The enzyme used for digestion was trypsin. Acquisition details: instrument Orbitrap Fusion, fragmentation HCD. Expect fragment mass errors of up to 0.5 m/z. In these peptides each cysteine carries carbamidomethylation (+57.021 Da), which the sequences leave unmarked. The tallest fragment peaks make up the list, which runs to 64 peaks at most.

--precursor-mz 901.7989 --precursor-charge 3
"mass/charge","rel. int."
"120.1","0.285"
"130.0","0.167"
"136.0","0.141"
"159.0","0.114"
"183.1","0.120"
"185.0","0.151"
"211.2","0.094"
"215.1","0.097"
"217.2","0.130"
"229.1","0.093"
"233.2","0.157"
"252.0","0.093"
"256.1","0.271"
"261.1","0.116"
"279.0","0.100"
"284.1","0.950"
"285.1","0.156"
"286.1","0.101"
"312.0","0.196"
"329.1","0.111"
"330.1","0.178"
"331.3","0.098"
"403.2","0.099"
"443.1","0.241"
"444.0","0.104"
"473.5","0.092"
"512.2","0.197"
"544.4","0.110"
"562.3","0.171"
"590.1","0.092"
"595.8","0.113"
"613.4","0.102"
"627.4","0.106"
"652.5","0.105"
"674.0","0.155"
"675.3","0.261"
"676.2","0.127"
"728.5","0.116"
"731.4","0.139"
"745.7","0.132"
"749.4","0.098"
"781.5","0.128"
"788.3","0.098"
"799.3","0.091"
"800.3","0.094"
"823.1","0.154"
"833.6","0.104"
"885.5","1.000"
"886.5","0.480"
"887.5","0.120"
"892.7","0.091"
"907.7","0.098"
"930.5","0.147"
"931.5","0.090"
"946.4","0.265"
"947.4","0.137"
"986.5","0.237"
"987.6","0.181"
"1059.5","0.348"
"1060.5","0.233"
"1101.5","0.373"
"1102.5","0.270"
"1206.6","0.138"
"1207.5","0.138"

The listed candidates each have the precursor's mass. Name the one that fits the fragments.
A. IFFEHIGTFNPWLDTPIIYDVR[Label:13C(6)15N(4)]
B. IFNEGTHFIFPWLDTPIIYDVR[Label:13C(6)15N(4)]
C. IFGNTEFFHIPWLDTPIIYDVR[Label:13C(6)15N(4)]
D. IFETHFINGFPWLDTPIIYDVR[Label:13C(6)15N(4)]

IFNEGTHFIFPWLDTPIIYDVR[Label:13C(6)15N(4)] (B). Matches (b and y ions) = 17 for A, 19 for B, 14 for C and 16 for D.

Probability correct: 0.99
Fragment ions:
185.0,y1+
284.1,y2+
562.3,y4+
675.3,y5+
885.5,y7+
986.5,y8+
1101.5,y9+
749.4,y12++
823.1,y13++
261.1,b2+
799.3,b7+
946.4,b8+
1059.5,b9+
1206.6,b10+
652.5,b11++
745.7,b12++
233.2,a2+
120.1,imm. F
136.0,imm. Y
159.0,imm. W
676.2,y5+ isotope
886.5,y7+ isotope
947.4,b8+ isotope
987.6,y8+ isotope
1060.5,b9+ isotope
1102.5,y9+ isotope